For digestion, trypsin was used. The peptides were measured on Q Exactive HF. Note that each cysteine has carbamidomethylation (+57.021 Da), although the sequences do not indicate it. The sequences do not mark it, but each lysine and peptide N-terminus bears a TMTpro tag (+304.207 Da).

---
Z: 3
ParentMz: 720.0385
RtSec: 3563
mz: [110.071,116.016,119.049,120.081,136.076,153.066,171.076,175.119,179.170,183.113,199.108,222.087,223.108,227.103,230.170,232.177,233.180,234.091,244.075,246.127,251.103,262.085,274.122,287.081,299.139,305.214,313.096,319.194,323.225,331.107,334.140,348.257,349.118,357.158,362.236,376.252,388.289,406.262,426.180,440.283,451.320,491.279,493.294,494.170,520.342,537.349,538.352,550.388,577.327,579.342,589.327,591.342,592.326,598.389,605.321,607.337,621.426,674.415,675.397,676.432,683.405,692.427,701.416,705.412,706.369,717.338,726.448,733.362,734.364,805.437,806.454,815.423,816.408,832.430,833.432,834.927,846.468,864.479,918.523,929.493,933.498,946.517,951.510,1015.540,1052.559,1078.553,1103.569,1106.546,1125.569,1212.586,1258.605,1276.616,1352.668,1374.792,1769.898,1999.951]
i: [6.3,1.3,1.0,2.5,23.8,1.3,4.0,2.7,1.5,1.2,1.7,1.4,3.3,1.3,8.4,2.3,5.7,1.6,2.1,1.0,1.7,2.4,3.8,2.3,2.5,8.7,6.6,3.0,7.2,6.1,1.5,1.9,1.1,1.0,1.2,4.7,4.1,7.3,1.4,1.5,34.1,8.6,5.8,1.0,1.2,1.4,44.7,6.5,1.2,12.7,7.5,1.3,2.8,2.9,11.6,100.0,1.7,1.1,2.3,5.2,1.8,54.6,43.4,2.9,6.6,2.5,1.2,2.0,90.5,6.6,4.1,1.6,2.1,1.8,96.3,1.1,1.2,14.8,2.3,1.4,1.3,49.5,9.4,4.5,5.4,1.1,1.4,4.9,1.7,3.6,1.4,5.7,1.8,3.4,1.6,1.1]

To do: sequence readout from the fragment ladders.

With a charge of 3+, the precursor at m/z 720.0385 amounts to 2157.094 Da as a neutral molecule.

Start at 19.018 (water plus a proton) and follow the y series from the C-terminus:
y1 451.320: +432.302 = K(+304.21)
y2 538.352: +87.032 = S
y3 701.416: +163.064 = Y
y4 864.479: +163.063 = Y
y5 951.510: +87.031 = S
y6 1052.559: +101.049 = T
y7 1212.586: +160.027 = C(+57.02)
How far from the last y ion to MH+? 945.51 = an unassigned stretch

b ladder, starting at 1.007 for a proton, read from the N-terminus:
b1 376.252: +375.245 = A with the terminal +304.21
b2 491.279: +115.027 = D
b3 605.321: +114.042 = N
b4 734.364: +129.043 = E
b5 833.432: +99.068 = V
b6 946.517: +113.085 = L/I
b7 1106.546: +160.029 = C(+57.02)

matched_peptide = ADNEVICTSYYSK; calculated_mass = 2157.091 Da. These steps cannot tell L from I.

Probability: 99%
Fragment matches:
ion	m/z
immonium Y	136.076
int SY-CO	223.108
int CT-CO	234.091
int CT-H2O	244.075
int IC-CO	246.127
int SY	251.103
int CT	262.085
int IC	274.122
cleaved tag	305.214
int CTS-H2O	331.107
a1	348.257
int CTS	349.118
b1	376.252
y1	451.320
b2	491.279
y2-H2O	520.342
y2	538.352
a3	577.327
b3	605.321
y3-H2O	683.405
y3	701.416
a4	706.369
b4-NH3	717.338
b4	734.364
a5	805.437
b5-H2O	815.423
b5-NH3	816.408
b5	833.432
y4-H2O	846.468
y4	864.479
a6	918.523
b6-NH3	929.493
y5-H2O	933.498
b6	946.517
y5	951.510
y6	1052.559
a7	1078.553
b7	1106.546
y7	1212.586
b9-H2O	1276.616